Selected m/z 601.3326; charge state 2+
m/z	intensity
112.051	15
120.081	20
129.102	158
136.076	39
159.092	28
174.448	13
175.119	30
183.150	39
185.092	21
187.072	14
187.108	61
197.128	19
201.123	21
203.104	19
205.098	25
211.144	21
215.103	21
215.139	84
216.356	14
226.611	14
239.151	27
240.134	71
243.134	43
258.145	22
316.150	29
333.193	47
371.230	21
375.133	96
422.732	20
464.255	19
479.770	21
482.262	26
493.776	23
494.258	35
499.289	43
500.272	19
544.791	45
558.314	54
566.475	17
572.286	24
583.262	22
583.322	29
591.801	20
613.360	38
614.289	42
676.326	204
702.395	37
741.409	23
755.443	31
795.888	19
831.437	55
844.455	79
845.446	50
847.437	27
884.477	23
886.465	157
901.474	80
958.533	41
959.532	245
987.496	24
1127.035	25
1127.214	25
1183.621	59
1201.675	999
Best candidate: IEKEIQQKW [99%]
Modified residues: none
Chemical formula: C55H88N14O16
Mass error: +0.3 ppm
From protein: Leucine--tRNA ligase, cytoplasmic (LARS1, Q9P2J5)
Location: 16-24
Taxon: Homo sapiens
Observed mass: 1200.651 Da
Residues the ladder does not order: none
Fragment matches:
  959.532 y7+
  215.139 a2+
  831.437 y6+
  333.193 y2+
  544.791 y8++
  243.134 b2+
  499.289 b8++
  613.360 b5+
  702.395 y5+
  159.092 imm(W)
  482.262 b4-H2O+
  205.098 y1+
  572.286 y4-NH3+
  741.409 b6+
  371.230 b3+
  500.272 b4+

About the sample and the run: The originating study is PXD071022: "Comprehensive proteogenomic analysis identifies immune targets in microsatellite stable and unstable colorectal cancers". Taxon: Homo sapiens. The sample: material: primary tumor tissue (colon); clinical group: colorectal adenocarcinoma; extract: HLA class I peptides (W6/32 immunoprecipitation). The spectra come from peptides that were not subjected to protease digestion. The instrument used was Orbitrap Ascend.